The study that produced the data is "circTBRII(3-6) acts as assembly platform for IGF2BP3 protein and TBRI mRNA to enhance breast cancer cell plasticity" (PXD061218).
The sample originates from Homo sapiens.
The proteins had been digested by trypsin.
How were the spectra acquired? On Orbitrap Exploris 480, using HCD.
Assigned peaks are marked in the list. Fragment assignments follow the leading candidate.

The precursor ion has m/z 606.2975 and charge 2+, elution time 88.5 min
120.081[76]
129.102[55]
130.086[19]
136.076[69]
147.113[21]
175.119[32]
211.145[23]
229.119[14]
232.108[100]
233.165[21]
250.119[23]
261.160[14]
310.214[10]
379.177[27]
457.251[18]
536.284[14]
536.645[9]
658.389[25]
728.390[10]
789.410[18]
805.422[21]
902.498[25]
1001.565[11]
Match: none found